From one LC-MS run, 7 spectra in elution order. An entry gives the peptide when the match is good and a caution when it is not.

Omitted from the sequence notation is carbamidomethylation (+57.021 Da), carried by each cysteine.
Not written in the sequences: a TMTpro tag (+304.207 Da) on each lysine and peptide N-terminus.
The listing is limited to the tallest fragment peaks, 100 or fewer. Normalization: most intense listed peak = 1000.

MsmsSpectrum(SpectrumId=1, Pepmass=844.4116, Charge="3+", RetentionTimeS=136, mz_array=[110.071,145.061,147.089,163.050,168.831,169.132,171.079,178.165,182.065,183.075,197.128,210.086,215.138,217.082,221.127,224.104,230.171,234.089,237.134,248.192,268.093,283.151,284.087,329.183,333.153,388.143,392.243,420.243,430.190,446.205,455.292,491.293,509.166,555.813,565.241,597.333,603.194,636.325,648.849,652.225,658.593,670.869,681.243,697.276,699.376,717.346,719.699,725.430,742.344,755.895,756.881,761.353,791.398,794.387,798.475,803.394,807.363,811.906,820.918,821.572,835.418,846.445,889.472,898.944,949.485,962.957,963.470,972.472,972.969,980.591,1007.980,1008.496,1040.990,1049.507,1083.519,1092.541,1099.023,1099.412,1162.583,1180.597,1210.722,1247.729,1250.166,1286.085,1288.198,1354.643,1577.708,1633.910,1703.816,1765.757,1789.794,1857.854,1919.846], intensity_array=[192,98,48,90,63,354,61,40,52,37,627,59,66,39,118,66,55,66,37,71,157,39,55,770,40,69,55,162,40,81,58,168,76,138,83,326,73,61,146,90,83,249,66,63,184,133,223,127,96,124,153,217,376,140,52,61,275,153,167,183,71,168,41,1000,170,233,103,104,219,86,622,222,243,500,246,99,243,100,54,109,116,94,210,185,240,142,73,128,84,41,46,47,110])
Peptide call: DKEETEGNESSEATSPVN
Match confidence: almost certain, 99%
Other candidates: -
Mods: only the fixed ones
Species: Homo sapiens
Fragment ions:
m/z 898.944: b11-H2O++
m/z 329.183: y3
m/z 1007.980: b13++
m/z 1049.507: b14-H2O++
m/z 597.333: b5-H2O++
m/z 670.869: b6++
m/z 972.969: b12++ isotope
m/z 699.376: b7++
m/z 491.293: b3++
m/z 820.918: b9++
m/z 420.243: b1
m/z 811.906: b9-H2O++
m/z 555.813: b4++
m/z 717.346: y7
m/z 972.472: b12++
m/z 963.470: b12-H2O++
m/z 392.243: a1

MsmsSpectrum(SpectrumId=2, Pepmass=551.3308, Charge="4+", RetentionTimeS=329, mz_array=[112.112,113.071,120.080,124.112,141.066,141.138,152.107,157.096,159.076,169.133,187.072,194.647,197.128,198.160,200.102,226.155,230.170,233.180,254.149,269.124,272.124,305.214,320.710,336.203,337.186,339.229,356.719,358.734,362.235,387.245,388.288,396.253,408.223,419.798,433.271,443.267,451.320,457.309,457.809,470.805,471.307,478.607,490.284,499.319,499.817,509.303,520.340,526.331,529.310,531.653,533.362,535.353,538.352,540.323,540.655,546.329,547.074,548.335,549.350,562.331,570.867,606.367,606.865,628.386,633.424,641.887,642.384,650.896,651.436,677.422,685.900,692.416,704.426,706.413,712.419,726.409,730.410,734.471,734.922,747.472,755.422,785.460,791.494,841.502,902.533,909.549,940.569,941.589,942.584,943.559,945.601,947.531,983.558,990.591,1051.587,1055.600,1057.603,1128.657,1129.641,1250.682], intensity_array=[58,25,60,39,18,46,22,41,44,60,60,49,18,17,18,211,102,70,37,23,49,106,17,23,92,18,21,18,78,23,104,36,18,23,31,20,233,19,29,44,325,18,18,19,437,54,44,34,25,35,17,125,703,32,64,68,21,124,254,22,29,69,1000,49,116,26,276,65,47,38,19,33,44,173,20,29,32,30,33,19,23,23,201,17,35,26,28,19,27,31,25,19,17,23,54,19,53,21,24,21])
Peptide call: none found

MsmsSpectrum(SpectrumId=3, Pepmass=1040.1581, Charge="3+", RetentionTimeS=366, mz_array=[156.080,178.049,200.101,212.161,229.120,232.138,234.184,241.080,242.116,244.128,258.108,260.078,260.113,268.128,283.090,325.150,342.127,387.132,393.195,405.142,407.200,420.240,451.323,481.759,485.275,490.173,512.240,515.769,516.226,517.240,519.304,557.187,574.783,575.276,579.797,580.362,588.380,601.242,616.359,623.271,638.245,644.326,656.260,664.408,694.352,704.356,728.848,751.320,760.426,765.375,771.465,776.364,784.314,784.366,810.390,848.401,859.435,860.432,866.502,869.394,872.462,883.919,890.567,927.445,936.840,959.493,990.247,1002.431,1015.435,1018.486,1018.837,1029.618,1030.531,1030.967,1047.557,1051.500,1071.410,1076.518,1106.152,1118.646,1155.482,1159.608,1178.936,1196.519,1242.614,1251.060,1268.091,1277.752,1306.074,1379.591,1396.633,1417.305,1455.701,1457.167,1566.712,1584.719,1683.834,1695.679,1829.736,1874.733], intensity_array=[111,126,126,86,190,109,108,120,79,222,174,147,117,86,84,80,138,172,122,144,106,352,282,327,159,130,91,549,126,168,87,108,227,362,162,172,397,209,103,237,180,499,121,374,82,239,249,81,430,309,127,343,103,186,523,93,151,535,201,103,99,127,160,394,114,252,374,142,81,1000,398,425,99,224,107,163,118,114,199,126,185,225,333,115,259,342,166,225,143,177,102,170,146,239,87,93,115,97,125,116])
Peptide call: DVPEDVAQEM[Oxidation]VESGYVCEGDHK as its M+1 isotope
Match confidence: almost certain, 99%
Other candidates: -
Mods: oxidation on M10
Species: Homo sapiens
Fragment ions:
m/z 1018.486: precursor-CH4SO+++
m/z 860.432: b5
m/z 760.426: y4
m/z 588.380: y2
m/z 420.240: b1
m/z 451.323: y1
m/z 959.493: b6
m/z 574.783: y7++
m/z 784.366: y11-NH3++
m/z 1455.701: y10
m/z 616.359: b3
m/z 1030.531: b7
m/z 1584.719: y11
m/z 519.304: b2
m/z 1566.712: y11-H2O

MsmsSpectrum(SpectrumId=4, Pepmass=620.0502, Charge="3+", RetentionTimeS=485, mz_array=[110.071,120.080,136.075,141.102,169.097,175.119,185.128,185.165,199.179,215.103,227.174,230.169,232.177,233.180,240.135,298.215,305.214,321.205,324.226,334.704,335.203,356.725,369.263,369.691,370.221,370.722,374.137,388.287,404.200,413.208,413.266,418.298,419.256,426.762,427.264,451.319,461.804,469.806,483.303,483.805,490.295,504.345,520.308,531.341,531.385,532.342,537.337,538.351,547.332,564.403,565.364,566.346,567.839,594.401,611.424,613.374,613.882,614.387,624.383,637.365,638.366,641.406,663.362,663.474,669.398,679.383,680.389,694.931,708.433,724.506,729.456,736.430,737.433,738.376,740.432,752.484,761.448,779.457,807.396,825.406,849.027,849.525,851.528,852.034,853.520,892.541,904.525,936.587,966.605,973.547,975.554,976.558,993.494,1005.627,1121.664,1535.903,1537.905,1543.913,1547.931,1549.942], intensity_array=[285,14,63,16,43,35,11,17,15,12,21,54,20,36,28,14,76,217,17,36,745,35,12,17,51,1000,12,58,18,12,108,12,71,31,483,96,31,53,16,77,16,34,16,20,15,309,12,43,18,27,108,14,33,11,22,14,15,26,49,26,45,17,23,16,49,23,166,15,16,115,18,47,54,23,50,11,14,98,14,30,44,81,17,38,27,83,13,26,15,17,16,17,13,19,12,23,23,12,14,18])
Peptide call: NLHALILVN[Deamidated]NK
Match confidence: more likely than not, 70%
Other candidates: NLHALILVNN[Deamidated]K (less likely, 30%)
Species: Homo sapiens
Fragment ions (best match):
m/z 370.722: b4++
m/z 335.203: b3++
m/z 427.264: b5++
m/z 532.342: b2
m/z 110.071: immonium H
m/z 680.389: y3
m/z 565.364: y2
m/z 779.457: y4
m/z 451.319: y1
m/z 892.541: y5
m/z 483.805: b6++
m/z 305.214: intact tag
m/z 419.256: b1
m/z 740.432: b4
m/z 669.398: b3
m/z 504.345: a2
m/z 853.520: b5
m/z 663.362: y3-NH3
m/z 227.174: LI internal
m/z 531.341: b7-H2O++
m/z 1005.627: y6
m/z 641.406: a3
m/z 199.179: LI-CO internal
m/z 966.605: b6
m/z 761.448: y4-H2O
m/z 215.103: VN[Deamidated] internal
m/z 185.128: AL internal

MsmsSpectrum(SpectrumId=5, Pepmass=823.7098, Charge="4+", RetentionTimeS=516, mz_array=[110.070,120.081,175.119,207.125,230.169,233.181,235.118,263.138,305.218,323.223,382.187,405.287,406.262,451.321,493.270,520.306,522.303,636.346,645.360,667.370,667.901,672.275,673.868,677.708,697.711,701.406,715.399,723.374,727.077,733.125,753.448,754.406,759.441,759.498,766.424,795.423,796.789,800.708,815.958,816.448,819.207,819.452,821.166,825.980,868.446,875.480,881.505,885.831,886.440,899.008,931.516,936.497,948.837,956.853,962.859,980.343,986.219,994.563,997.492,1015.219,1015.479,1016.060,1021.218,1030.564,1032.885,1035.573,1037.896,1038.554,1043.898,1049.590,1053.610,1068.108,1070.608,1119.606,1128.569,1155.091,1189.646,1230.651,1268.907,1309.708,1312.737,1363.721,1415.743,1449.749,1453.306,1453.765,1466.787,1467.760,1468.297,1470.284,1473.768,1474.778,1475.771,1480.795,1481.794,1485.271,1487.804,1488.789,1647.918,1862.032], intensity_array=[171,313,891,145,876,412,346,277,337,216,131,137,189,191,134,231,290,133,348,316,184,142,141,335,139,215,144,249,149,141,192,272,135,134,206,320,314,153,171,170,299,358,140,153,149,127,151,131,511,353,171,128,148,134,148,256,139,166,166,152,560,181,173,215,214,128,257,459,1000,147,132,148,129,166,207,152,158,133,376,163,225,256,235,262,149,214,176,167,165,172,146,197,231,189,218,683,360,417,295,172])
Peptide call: TNFSNEKTISKLEYSNFSIR as its M+1 isotope
Match confidence: almost certain, 99%
Other candidates: -
Mods: only the fixed ones
Species: Homo sapiens
Fragment ions:
m/z 175.119: y1
m/z 1015.479: y8
m/z 886.440: y7
m/z 819.452: precursor-NH3++++ isotope
m/z 667.370: b3
m/z 120.081: immonium F
m/z 819.207: precursor-NH3++++
m/z 1647.918: y11
m/z 522.303: y4
m/z 754.406: b4
m/z 723.374: y6
m/z 520.306: b2
m/z 1312.737: y17++
m/z 1128.569: y9
m/z 406.262: b1
m/z 1862.032: y13
m/z 931.516: y13++
m/z 997.492: b6
m/z 868.446: b5
m/z 715.399: b7++
m/z 759.441: b12+++
m/z 636.346: y5
m/z 885.831: b15+++
m/z 875.480: y17+++

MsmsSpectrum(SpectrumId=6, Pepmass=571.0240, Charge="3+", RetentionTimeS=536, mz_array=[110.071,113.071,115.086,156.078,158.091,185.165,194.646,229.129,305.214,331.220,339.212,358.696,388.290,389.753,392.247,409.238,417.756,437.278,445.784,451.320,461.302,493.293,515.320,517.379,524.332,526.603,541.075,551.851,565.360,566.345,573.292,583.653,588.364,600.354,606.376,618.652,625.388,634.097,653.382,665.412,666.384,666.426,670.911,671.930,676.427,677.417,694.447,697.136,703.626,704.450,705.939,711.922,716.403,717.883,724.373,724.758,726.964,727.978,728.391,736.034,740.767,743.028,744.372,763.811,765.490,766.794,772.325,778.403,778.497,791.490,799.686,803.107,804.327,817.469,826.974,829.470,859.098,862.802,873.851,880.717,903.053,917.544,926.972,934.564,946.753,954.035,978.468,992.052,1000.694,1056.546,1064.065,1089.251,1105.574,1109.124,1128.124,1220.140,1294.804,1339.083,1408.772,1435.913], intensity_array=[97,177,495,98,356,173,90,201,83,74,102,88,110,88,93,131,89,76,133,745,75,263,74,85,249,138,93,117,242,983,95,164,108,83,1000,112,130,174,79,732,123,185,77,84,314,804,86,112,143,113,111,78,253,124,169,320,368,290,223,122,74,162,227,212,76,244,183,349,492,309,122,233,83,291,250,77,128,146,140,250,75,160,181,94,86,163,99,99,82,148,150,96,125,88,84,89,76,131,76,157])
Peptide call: STLARVIVDK as its M+1 isotope
Match confidence: highly likely, 90%
Other candidates: -
Mods: only the fixed ones
Species: Homo sapiens
Fragment ions:
m/z 606.376: b3
m/z 566.345: y2
m/z 677.417: b4
m/z 451.320: y1
m/z 665.412: y3
m/z 778.497: y4
m/z 493.293: b2
m/z 588.364: b3-H2O
m/z 392.247: b1
m/z 389.753: y4++
m/z 305.214: intact tag

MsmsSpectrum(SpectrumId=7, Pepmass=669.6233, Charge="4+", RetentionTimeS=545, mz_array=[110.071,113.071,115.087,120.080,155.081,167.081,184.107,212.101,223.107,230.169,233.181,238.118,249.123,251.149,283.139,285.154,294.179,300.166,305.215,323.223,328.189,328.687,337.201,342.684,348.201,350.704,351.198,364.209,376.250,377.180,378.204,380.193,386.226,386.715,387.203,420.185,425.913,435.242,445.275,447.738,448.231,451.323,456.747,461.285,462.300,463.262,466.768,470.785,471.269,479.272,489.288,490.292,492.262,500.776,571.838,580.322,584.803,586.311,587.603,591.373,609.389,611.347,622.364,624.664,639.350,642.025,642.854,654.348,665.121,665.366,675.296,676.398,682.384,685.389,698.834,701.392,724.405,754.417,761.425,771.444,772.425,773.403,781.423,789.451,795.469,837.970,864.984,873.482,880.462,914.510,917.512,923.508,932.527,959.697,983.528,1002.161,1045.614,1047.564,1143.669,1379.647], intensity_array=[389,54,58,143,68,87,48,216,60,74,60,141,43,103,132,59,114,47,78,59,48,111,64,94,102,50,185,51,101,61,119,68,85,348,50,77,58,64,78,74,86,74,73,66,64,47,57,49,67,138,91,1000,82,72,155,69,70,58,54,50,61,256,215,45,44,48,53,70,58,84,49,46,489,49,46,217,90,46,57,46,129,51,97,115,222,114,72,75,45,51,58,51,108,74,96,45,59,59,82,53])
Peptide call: ANPNARALN[Deamidated]GFTPLHIACK as its M+1 isotope
Match confidence: highly likely, 90%
Other candidates: -
Mods: deamidation on N9
Species: Homo sapiens
Fragment ions:
m/z 490.292: b2
m/z 682.384: y3
m/z 110.071: immonium H
m/z 611.347: y2
m/z 795.469: y4
m/z 701.392: b4
m/z 212.101: NP internal
m/z 622.364: y8++
m/z 571.838: y7++
m/z 120.080: immonium F
m/z 283.139: PNA internal
m/z 772.425: b5
m/z 932.527: y5
m/z 251.149: LH internal
m/z 348.201: PLH internal
m/z 376.250: b1
m/z 724.405: y10++
m/z 665.366: y3-NH3
m/z 305.215: intact tag
m/z 451.323: y1
m/z 864.984: y13-H2O++
m/z 461.285: PLHI internal
m/z 462.300: a2
m/z 1045.614: y6
m/z 665.121: precursor-NH3++++
m/z 466.768: y5++
m/z 642.854: b10++
m/z 773.403: y11-NH3++
m/z 184.107: NP-CO internal
m/z 754.417: b5-H2O
m/z 249.123: FT internal

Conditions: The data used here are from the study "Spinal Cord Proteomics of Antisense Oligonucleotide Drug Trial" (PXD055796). The sample was taken from Homo sapiens. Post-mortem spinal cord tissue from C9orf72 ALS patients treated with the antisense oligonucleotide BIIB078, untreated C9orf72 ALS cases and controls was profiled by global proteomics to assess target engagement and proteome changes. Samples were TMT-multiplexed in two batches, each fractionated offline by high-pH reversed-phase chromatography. Recorded for this sample: run type: fraction series; material: spinal cord tissue; extract: high-pH reversed-phase peptide fraction; fraction: 24. Peptides were produced with trypsin as the protease. Spectra from Orbitrap Astral, fragmentation method HCD.